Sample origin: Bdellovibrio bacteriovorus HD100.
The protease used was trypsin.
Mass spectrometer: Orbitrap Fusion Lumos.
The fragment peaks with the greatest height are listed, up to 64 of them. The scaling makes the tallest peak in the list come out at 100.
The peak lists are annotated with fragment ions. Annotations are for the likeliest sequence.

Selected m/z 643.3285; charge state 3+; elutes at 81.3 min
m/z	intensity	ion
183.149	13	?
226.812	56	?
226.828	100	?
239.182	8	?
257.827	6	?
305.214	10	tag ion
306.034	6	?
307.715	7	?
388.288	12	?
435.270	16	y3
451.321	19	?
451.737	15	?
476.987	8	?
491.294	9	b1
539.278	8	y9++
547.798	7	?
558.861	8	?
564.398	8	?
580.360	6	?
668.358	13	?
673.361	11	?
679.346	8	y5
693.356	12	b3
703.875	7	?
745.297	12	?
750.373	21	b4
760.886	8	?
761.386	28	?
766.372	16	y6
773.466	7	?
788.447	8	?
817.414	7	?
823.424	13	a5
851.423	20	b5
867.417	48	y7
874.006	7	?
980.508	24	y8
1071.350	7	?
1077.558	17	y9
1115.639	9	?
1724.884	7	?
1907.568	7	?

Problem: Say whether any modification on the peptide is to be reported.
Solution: Yes: a TMTpro tag on the N-terminus.

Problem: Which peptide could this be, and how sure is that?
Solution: (tmtpro)-WSDGTPLTSEDFLR
Certainty: very high

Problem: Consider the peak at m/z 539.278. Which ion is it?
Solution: At m/z 539.278: y9++, corresponding to the last 9 residues (PLTSEDFLR), charge 2+.

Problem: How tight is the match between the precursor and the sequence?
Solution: The error is -0.6 ppm, given a calculated m/z of 643.3289.

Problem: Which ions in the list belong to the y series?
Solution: y3, y5, y6, y7, y8 and y9.

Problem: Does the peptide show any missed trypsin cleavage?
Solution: No.